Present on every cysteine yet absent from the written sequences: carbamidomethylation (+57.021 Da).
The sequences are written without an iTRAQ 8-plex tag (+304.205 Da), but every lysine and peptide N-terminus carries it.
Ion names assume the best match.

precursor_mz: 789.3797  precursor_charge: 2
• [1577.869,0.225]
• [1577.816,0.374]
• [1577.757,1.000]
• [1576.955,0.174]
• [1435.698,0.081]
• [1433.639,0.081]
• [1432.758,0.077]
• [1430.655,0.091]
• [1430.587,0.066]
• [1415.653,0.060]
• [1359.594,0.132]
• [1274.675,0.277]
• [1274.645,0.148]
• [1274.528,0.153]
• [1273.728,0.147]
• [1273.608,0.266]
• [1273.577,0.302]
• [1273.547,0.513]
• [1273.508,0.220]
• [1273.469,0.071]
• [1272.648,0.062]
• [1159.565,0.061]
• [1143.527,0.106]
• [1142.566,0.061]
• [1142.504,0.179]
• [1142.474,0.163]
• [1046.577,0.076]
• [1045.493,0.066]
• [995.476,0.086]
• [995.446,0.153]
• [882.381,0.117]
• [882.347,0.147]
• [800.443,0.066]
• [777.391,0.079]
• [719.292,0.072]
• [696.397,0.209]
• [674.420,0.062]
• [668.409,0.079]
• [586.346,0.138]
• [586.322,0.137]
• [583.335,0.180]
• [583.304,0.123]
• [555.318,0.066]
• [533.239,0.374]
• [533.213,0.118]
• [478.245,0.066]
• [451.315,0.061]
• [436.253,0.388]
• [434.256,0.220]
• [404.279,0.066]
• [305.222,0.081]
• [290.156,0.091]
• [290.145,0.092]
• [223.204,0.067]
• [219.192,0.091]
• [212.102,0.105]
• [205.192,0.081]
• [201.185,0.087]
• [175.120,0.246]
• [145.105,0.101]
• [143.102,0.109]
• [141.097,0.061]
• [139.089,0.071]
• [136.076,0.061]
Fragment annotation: immonium Y (136.076), y1 (175.120), y2 (290.145), b1 (436.253), y4 (533.239), a2 (555.318), a3 (668.409), b3 (696.397), y6 (719.292), y7 (882.347), y8 (995.446), y9 (1142.504), b7-NH3 (1142.566), b7 (1159.565), prec (1577.757)
ID: MFLYADNEDR
Posterior probability: 0.99
Modifications: only the fixed ones
Chemical formula: C62[13C]7H104N17[15N]O22S
Precursor mass error: -3.2 ppm
Cleavages seen: 8 of 9
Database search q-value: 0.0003
Taxon: Felis catus
Measured neutral mass: 1576.745 Da
Residues the ladder does not order: A5-D6

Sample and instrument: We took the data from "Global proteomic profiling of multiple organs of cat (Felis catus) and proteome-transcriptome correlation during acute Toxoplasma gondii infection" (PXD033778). organism=Felis catus. Conditions of this sample: time: 7 days post-infection. enzyme=trypsin. Measurements were performed with TripleTOF 5600 as the instrument.